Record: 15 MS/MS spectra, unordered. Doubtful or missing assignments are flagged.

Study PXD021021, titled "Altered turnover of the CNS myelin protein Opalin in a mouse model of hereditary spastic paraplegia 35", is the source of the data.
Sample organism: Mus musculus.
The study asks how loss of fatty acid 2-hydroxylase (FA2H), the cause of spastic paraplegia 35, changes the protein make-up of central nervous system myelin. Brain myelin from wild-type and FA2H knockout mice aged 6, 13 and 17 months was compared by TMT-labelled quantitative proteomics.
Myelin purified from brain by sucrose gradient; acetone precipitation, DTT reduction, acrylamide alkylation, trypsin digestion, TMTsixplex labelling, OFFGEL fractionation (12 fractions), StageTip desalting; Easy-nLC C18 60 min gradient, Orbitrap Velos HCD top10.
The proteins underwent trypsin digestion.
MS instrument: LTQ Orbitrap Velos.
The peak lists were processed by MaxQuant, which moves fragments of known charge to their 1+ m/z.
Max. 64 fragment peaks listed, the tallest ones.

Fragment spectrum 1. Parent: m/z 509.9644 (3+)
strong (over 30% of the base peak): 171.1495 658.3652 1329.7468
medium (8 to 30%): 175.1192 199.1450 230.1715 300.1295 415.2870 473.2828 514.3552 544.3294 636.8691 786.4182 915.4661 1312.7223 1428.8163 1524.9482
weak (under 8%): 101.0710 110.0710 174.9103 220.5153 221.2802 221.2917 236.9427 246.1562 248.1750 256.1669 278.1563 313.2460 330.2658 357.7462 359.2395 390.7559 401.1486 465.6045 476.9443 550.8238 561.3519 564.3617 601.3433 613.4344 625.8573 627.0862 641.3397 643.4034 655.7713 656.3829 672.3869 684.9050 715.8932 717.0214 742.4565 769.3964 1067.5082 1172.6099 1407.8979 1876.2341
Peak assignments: 175.1192 -> y1, 246.1562 -> y2, 359.2395 -> y3, 473.2828 -> y4, 601.3433 -> y5, 658.3652 -> y6, 786.4182 -> y7, 915.4661 -> y8, 636.8691 -> y9²⁺, 1329.7468 -> y10, 1428.8163 -> y11, 476.9443 -> y11³⁺, 199.1450 -> b2, 256.1669 -> b3, 613.4344 -> b4, 641.3397 -> y6-NH3, 769.3964 -> y7-NH3, 1312.7223 -> y10-NH3, 171.1495 -> a2, 300.1295 -> internal GQN, 415.2870 -> internal GK[TMT6plex], 514.3552 -> internal VGK[TMT6plex], 544.3294 -> internal GK[TMT6plex]E, 643.4034 -> internal VGK[TMT6plex]E, 672.3869 -> internal GK[TMT6plex]EQ, 101.0710 -> immonium Q, 230.1715 -> tag ion
Call: VVGK[TMT6plex]EQGQNLAR (99%)
Theoretical neutral mass: 1526.8732 Da | Precursor mass error: -1.2 ppm | Order not fixed by the main ion series: none

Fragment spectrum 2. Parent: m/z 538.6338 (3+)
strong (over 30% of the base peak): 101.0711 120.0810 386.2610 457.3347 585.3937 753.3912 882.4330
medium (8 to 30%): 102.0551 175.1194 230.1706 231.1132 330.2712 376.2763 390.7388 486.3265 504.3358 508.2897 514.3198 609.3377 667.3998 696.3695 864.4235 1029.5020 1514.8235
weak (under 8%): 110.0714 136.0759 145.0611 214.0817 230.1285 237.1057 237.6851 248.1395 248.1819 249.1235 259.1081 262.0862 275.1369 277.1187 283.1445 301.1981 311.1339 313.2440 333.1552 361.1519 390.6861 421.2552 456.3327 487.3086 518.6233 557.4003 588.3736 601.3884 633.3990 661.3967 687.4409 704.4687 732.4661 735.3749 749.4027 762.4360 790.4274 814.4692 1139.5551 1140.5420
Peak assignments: 175.1194 -> y1, 421.2552 -> y3, 508.2897 -> y4, 609.3377 -> y5, 696.3695 -> y6, 753.3912 -> y7, 882.4330 -> y8, 1029.5020 -> y9, 1514.8235 -> y11, 457.3347 -> b2, 585.3937 -> b3, 732.4661 -> b4, 735.3749 -> y7-H2O, 864.4235 -> y8-H2O, 1139.5551 -> y10-H2O, 1140.5420 -> y10-NH3, 749.4027 -> y11-NH3²⁺, 557.4003 -> a3, 704.4687 -> a4, 145.0611 -> internal GS, 249.1235 -> internal FE-CO, 259.1081 -> internal FE-H2O, 277.1187 -> internal FE, 486.3265 -> internal K[TMT6plex]Q, 762.4360 -> internal K[TMT6plex]QFE, 101.0711 -> immonium Q, 102.0551 -> immonium E, 120.0810 -> immonium F, 230.1706 -> tag ion
Call: VK[TMT6plex]QFEGSTSFVR (99%)
Theoretical neutral mass: 1612.8776 Da | Precursor mass error: +1.2 ppm | Protein: Syntaxin-binding protein 6 (Stxbp6, Q8R3T5) | Order not fixed by the main ion series: F10-V11

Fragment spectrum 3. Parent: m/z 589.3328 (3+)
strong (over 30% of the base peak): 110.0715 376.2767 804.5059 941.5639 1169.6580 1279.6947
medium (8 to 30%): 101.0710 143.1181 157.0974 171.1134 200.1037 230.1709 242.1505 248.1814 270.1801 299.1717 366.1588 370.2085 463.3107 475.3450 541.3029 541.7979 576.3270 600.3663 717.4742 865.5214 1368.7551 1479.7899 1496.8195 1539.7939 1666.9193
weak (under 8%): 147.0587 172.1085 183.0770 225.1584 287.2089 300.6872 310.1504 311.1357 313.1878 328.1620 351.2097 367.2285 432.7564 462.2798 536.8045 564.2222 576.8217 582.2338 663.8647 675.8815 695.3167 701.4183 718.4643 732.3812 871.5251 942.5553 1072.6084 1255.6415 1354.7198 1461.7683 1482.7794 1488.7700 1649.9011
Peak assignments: 376.2767 -> y1, 475.3450 -> y2, 717.4742 -> y4, 804.5059 -> y5, 941.5639 -> y6, 1072.6084 -> y7, 536.8045 -> y7²⁺, 1169.6580 -> y8, 1368.7551 -> y10, 1496.8195 -> y11, 1666.9193 -> y13, 157.0974 -> b2, 270.1801 -> b3, 462.2798 -> y6-H2O²⁺, 576.3270 -> y8-H2O²⁺, 576.8217 -> y8-NH3²⁺, 1279.6947 -> y9-H2O, 675.8815 -> y10-H2O²⁺, 1479.7899 -> y11-NH3, 1649.9011 -> y13-NH3, 143.1181 -> internal GL-CO, 171.1134 -> internal GL, 172.1085 -> internal QA-CO, 200.1037 -> internal QA, 242.1505 -> internal LQ, 299.1717 -> internal GLQ, 313.1878 -> internal LQA, 328.1620 -> internal QAQ, 366.1588 -> internal PMH, 370.2085 -> internal GLQA, 582.2338 -> internal PMHSE, 695.3167 -> internal PMHSEL, 101.0710 -> immonium Q, 110.0715 -> immonium H, 230.1709 -> tag ion
Call: VGLQAQPMHSELVK[TMT6plex] (99%)
Theoretical neutral mass: 1764.9759 Da | Precursor mass error: +0.4 ppm | Protein: Ankyrin-2 (Ank2, Q8C8R3) | Order not fixed by the main ion series: A5-Q6, E11-L12

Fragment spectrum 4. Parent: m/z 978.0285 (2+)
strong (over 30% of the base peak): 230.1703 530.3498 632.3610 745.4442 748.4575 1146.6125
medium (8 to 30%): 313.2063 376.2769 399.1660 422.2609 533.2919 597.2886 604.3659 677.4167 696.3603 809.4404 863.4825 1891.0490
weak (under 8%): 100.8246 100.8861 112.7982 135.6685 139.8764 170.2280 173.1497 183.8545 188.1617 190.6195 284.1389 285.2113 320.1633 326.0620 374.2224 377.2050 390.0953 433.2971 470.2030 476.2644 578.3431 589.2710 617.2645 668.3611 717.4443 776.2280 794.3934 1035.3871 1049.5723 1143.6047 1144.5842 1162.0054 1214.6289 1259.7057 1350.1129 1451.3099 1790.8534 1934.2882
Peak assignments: 376.2769 -> y1, 433.2971 -> y2, 530.3498 -> y3, 677.4167 -> y4, 748.4575 -> y5, 863.4825 -> y6, 1049.5723 -> y7, 1146.6125 -> y8, 1259.7057 -> y9, 377.2050 -> b1, 597.2886 -> b3, 696.3603 -> b4, 809.4404 -> b5, 533.2919 -> b3-CH4SO, 632.3610 -> b4-CH4SO, 745.4442 -> b5-CH4SO, 1143.6047 -> b8-CH4SO, 668.3611 -> a4, 284.1389 -> internal PW, 320.1633 -> internal YGV, 399.1660 -> internal PWN[Deamidated], 470.2030 -> internal PWN[Deamidated]A, 230.1703 -> tag ion
Call: [TMT6plex]-M[Oxidation]YGVLPWN[Deamidated]AFPGK[TMT6plex] (99%)
Theoretical neutral mass: 1954.0428 Da | Precursor mass error: -0.2 ppm | Protein: Myelin proteolipid protein (Plp1, P60202) | Order not fixed by the main ion series: Y2-G3

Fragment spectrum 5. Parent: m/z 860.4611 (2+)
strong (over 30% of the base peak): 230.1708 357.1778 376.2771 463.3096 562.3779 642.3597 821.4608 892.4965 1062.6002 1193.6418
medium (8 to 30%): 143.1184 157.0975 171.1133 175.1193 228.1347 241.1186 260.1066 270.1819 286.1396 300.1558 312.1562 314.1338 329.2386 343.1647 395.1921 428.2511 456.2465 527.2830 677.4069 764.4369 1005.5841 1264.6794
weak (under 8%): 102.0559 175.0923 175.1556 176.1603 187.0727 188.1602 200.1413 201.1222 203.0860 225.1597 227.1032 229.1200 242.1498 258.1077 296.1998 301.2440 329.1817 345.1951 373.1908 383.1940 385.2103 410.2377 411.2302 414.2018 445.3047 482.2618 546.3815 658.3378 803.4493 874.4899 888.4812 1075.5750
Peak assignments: 376.2771 -> y1, 463.3096 -> y2, 562.3779 -> y3, 677.4069 -> y4, 764.4369 -> y5, 821.4608 -> y6, 892.4965 -> y7, 1005.5841 -> y8, 1062.6002 -> y9, 1193.6418 -> y10, 1264.6794 -> y11, 187.0727 -> b2, 300.1558 -> b3, 357.1778 -> b4, 456.2465 -> b5, 527.2830 -> b6, 803.4493 -> y6-H2O, 874.4899 -> y7-H2O, 329.1817 -> a4, 428.2511 -> a5, 143.1184 -> internal IG-CO, 157.0975 -> internal GV, 171.1133 -> internal IG, 175.0923 -> internal AM-CO, 201.1222 -> internal DI-CO, 203.0860 -> internal AM, 228.1347 -> internal GVA, 229.1200 -> internal DI, 242.1498 -> internal GIA, 260.1066 -> internal AMG, 270.1819 -> internal IGV, 286.1396 -> internal DIG, 373.1908 -> internal AMGI, 385.2103 -> internal DIGV, 230.1708 -> tag ion
Call: ADIGVAMGIAGSDVSK[TMT6plex] (99%)
Theoretical neutral mass: 1718.9076 Da | Precursor mass error: +0.0 ppm | Protein: Sodium/potassium-transporting ATPase subunit alpha-3 (Atp1a3, Q6PIC6) | Order not fixed by the main ion series: A1-D2

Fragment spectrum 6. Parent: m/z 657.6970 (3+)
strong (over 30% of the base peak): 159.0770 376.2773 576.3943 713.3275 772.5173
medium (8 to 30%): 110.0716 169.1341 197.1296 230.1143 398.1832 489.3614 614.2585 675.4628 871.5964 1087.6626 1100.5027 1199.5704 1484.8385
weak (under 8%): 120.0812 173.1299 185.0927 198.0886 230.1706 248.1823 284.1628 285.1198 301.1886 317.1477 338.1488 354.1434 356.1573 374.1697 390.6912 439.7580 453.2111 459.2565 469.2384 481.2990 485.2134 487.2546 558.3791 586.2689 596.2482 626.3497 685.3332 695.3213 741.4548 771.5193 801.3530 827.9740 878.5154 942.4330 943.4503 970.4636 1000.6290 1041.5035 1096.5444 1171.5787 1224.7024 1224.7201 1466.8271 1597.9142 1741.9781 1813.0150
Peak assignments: 376.2773 -> y1, 489.3614 -> y2, 576.3943 -> y3, 675.4628 -> y4, 772.5173 -> y5, 1000.6290 -> y7, 1087.6626 -> y8, 1224.7201 -> y9, 1484.8385 -> y11, 1597.9142 -> y12, 827.9740 -> y13²⁺, 1741.9781 -> y14, 1813.0150 -> y15, 159.0770 -> b2, 230.1143 -> b3, 317.1477 -> b4, 374.1697 -> b5, 487.2546 -> b6, 1100.5027 -> b11, 1199.5704 -> b12, 558.3791 -> y3-H2O, 1466.8271 -> y11-H2O, 356.1573 -> b5-H2O, 469.2384 -> b6-H2O, 459.2565 -> a6, 1171.5787 -> a12, 169.1341 -> internal VP-CO, 197.1296 -> internal VP, 284.1628 -> internal PVS, 354.1434 -> internal HSE, 398.1832 -> internal PYH, 453.2111 -> internal HSEV, 485.2134 -> internal PYHS, 614.2585 -> internal PYHSE, 713.3275 -> internal PYHSEV, 110.0716 -> immonium H, 230.1706 -> tag ion
Call: SAASGIPYHSEVPVSLK[TMT6plex] (99%)
Theoretical neutral mass: 1970.0676 Da | Precursor mass error: +0.8 ppm | Protein: Spectrin beta chain, non-erythrocytic 1 (Sptbn1, Q62261) | Order not fixed by the main ion series: S1-A2, P7-Y8

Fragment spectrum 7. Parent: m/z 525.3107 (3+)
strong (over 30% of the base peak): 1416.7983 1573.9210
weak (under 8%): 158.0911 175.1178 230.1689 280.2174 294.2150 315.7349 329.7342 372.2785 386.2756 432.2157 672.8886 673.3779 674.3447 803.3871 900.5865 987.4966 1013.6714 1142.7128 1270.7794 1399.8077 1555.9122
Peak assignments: 175.1178 -> y1, 432.2157 -> y3, 674.3447 -> y5, 803.3871 -> y6, 987.4966 -> y8, 294.2150 -> b1²⁺, 329.7342 -> b2²⁺, 386.2756 -> b3²⁺, 900.5865 -> b4, 1013.6714 -> b5, 1142.7128 -> b6, 1270.7794 -> b7, 1399.8077 -> b8, 158.0911 -> y1-NH3, 1573.9210 -> parent, 230.1689 -> tag ion
Call: [TMT6plex]-K[TMT6plex]ALELEQER (90%)
Theoretical neutral mass: 1572.9241 Da | Precursor mass error: -8.8 ppm | Order not fixed by the main ion series: none

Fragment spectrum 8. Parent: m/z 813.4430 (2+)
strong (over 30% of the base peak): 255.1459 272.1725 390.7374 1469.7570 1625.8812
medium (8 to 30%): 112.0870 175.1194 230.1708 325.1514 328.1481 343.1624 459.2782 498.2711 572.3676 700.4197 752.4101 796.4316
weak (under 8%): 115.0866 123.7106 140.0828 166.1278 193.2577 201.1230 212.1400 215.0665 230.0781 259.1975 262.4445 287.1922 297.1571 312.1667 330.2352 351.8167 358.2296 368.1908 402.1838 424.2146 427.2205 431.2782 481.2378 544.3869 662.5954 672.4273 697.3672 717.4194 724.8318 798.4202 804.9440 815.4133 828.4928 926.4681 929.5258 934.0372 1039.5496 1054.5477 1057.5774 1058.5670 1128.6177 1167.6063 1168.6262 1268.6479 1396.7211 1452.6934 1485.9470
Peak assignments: 175.1194 -> y1, 272.1725 -> y2, 498.2711 -> y4, 697.3672 -> y6, 798.4202 -> y7, 926.4681 -> y8, 1054.5477 -> y9, 1167.6063 -> y10, 1268.6479 -> y11, 287.1922 -> b1, 358.2296 -> b2, 459.2782 -> b3, 572.3676 -> b4, 700.4197 -> b5, 828.4928 -> b6, 929.5258 -> b7, 1057.5774 -> b8, 1128.6177 -> b9, 255.1459 -> y2-NH3, 481.2378 -> y4-NH3, 259.1975 -> a1, 330.2352 -> a2, 431.2782 -> a3, 672.4273 -> a5, 804.9440 -> parent-NH3²⁺, 1625.8812 -> parent, 297.1571 -> internal QAP, 112.0870 -> immonium R-NH3, 230.1708 -> tag ion
Call: [TMT6plex]-GATLQQTQAPEPR (75%)

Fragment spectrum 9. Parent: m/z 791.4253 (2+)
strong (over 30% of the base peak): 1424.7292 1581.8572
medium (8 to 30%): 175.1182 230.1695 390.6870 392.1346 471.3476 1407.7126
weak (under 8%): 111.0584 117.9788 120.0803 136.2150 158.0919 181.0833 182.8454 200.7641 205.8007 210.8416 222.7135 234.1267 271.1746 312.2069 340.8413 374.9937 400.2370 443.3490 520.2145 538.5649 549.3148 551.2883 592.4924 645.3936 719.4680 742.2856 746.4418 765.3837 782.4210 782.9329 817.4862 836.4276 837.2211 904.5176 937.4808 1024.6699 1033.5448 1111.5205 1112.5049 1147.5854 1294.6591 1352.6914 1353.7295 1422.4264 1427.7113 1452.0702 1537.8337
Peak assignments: 175.1182 -> y1, 549.3148 -> y4, 765.3837 -> y6, 836.4276 -> y7, 937.4808 -> y8, 1111.5205 -> y9, 471.3476 -> b2, 645.3936 -> b3, 746.4418 -> b4, 817.4862 -> b5, 904.5176 -> b6, 1033.5448 -> b7, 1147.5854 -> b8, 1294.6591 -> b9, 158.0919 -> y1-NH3, 271.1746 -> y2-NH3, 400.2370 -> b5-H2O²⁺, 443.3490 -> a2, 782.4210 -> parent-H2O²⁺, 782.9329 -> parent-NH3²⁺, 1581.8572 -> parent, 120.0803 -> immonium F, 230.1695 -> tag ion
Call: K[TMT6plex]IC[Propionamide]TASENFLR (65%) / [TMT6plex]-KIC[Propionamide]TASENFLR (25%)
These differ only in where the modification sits.
Protein: Neuronal membrane glycoprotein M6-a (Gpm6a, P35802)

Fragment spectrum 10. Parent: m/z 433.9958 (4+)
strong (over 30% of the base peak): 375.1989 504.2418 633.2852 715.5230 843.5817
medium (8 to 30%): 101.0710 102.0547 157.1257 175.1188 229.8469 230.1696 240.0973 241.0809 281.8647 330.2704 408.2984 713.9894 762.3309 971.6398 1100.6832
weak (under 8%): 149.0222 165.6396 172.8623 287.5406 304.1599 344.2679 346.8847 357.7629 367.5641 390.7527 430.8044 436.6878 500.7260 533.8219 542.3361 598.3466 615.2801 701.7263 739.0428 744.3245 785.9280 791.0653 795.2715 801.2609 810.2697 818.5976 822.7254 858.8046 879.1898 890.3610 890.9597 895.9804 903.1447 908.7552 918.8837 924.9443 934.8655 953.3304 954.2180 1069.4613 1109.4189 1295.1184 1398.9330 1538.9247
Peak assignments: 175.1188 -> y1, 304.1599 -> y2, 375.1989 -> y3, 504.2418 -> y4, 633.2852 -> y5, 762.3309 -> y6, 715.5230 -> b2, 843.5817 -> b3, 281.8647 -> b3³⁺, 971.6398 -> b4, 1100.6832 -> b5, 367.5641 -> b5³⁺, 436.6878 -> y7-H2O²⁺, 542.3361 -> b5-NH3²⁺, 330.2704 -> a1, 101.0710 -> immonium Q, 102.0547 -> immonium E, 230.1696 -> tag ion
Call: K[TMT6plex]K[TMT6plex]QQEEEAER (98%)
Theoretical neutral mass: 1731.9521 Da | Precursor mass error: +1.1 ppm | Protein: Unconventional myosin-VI (Myo6, Q64331) | Order not fixed by the main ion series: none

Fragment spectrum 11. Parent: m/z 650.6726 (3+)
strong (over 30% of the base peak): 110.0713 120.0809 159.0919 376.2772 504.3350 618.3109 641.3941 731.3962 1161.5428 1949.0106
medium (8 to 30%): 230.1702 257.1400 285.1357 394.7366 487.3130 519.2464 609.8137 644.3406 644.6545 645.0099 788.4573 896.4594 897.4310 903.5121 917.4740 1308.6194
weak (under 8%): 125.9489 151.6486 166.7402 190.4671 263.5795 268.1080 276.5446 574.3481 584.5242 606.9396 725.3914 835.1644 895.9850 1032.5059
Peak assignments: 376.2772 -> y1, 504.3350 -> y2, 641.3941 -> y3, 788.4573 -> y4, 394.7366 -> y4²⁺, 609.8137 -> y7²⁺, 519.2464 -> b2, 618.3109 -> b3, 731.3962 -> b4, 917.4740 -> b5, 1161.5428 -> b7, 1308.6194 -> b8, 487.3130 -> y2-NH3, 644.3406 -> parent-H2O³⁺, 644.6545 -> parent-NH3³⁺, 1949.0106 -> parent, 257.1400 -> internal FH-CO, 285.1357 -> internal FH, 110.0713 -> immonium H, 120.0809 -> immonium F, 159.0919 -> immonium W, 230.1702 -> tag ion
Call: [TMT6plex]-C[Propionamide]DVLWEDFHQK[TMT6plex] via the M+1 peak (99%)
Theoretical neutral mass: 1947.9919 Da | Order not fixed by the main ion series: C1-D2, E6-D7

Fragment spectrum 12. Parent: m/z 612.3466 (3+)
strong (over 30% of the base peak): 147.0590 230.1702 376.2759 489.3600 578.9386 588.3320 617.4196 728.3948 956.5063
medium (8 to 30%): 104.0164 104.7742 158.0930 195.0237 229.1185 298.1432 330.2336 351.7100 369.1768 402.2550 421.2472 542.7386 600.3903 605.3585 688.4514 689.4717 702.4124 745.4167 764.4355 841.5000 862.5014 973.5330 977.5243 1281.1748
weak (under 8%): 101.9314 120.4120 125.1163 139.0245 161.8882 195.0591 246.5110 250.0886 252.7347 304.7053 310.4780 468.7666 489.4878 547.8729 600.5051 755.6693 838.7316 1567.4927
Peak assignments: 376.2759 -> y1, 489.3600 -> y2, 617.4196 -> y3, 688.4514 -> y4, 862.5014 -> y5, 977.5243 -> y6, 402.2550 -> b2, 588.3320 -> b3, 600.3903 -> y3-NH3, 230.1702 -> tag ion
Call: [TMT6plex]-TAWRLDC[Propionamide]AQLK[TMT6plex] via the M+1 peak (90%)
Theoretical neutral mass: 1833.0337 Da | Protein: 2',3'-cyclic-nucleotide 3'-phosphodiesterase (Cnp, P16330) | Order not fixed by the main ion series: T1-A2, R4-L5

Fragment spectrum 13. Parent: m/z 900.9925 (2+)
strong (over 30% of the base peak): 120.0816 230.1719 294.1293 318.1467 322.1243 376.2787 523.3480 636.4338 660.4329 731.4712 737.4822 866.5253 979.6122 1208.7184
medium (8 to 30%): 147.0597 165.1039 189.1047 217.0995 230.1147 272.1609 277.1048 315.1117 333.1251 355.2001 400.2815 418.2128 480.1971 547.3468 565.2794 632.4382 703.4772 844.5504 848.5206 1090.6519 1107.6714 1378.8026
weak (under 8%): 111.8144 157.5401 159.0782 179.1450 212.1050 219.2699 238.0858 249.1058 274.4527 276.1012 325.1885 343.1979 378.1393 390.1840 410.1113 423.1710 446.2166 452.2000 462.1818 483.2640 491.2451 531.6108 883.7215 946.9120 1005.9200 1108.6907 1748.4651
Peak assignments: 376.2787 -> y1, 523.3480 -> y2, 636.4338 -> y3, 737.4822 -> y4, 866.5253 -> y5, 979.6122 -> y6, 1107.6714 -> y7, 1208.7184 -> y8, 322.1243 -> b2, 423.1710 -> b3, 480.1971 -> b4, 848.5206 -> y5-H2O, 1090.6519 -> y7-NH3, 462.1818 -> b4-H2O, 294.1293 -> a2, 452.2000 -> a4, 159.0782 -> internal TG, 212.1050 -> internal TQ-H2O, 230.1147 -> internal TQ, 272.1609 -> internal TGL, 276.1012 -> internal C[Propionamide]T, 325.1885 -> internal LTQ-H2O, 333.1251 -> internal C[Propionamide]TG, 343.1979 -> internal LTQ, 120.0816 -> immonium F, 230.1719 -> tag ion
Call: FC[Propionamide]TGLTQIETLFK[TMT6plex] (99%)
Theoretical neutral mass: 1799.9694 Da | Precursor mass error: +0.6 ppm | Protein: Creatine kinase B-type (Ckb, Q04447) | Order not fixed by the main ion series: F1-C2

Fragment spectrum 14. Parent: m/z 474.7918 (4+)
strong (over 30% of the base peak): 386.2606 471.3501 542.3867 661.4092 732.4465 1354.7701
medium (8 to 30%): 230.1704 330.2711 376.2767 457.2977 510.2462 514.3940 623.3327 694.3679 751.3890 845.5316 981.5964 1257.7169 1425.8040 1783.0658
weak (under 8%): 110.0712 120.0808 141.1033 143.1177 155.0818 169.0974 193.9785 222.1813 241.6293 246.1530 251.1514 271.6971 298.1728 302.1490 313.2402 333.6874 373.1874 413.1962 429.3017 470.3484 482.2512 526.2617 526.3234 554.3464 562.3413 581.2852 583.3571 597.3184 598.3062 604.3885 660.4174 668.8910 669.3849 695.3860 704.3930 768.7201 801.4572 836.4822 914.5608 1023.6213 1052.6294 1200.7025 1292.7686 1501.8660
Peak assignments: 376.2767 -> y1, 246.1530 -> y2²⁺, 604.3885 -> y3, 661.4092 -> y4, 732.4465 -> y5, 845.5316 -> y6, 1200.7025 -> y9, 1257.7169 -> y10, 1354.7701 -> y11, 1425.8040 -> y12, 1783.0658 -> y13, 471.3501 -> b2, 542.3867 -> b3, 271.6971 -> b3²⁺, 914.5608 -> b7, 1292.7686 -> b11, 514.3940 -> a3, 141.1033 -> internal AP-CO, 155.0818 -> internal PG, 169.0974 -> internal AP, 251.1514 -> internal HL, 302.1490 -> internal PGF, 373.1874 -> internal APGF, 413.1962 -> internal GFAH, 429.3017 -> internal K[TMT6plex]A, 510.2462 -> internal PGFAH, 623.3327 -> internal PGFAHL, 110.0712 -> immonium H, 120.0808 -> immonium F, 230.1704 -> tag ion
Call: IK[TMT6plex]APGFAHLAGLDK[TMT6plex] (99%)
Theoretical neutral mass: 1895.1398 Da | Precursor mass error: -0.9 ppm | Protein: NADH dehydrogenase [ubiquinone] iron-sulfur protein 2, mitochondrial (Ndufs2, Q91WD5) | Order not fixed by the main ion series: F6-A7

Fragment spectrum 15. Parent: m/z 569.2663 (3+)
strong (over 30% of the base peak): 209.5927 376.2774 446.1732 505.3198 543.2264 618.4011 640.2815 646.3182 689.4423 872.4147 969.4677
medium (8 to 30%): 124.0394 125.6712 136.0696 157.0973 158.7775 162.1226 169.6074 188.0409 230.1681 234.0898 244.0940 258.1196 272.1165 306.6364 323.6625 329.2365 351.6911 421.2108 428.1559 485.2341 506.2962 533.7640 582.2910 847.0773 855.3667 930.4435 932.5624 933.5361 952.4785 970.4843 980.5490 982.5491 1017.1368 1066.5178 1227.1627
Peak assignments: 646.3182 -> y6, 323.6625 -> y6²⁺, 872.4147 -> y8, 969.4677 -> y9, 485.2341 -> y9²⁺, 1066.5178 -> y10, 533.7640 -> y10²⁺, 582.2910 -> y11²⁺, 446.1732 -> b4, 543.2264 -> b5, 640.2815 -> b6, 234.0898 -> a2, 421.2108 -> internal PPPE
Call: SC[Propionamide]SPPPPPPEPTSEGR (90%)
Theoretical neutral mass: 1704.7777 Da | Precursor mass error: -0.4 ppm | Protein: Breast carcinoma-amplified sequence 1 homolog (Bcas1, Q80YN3) | Order not fixed by the main ion series: S1-P4, P9-E10, P11-R16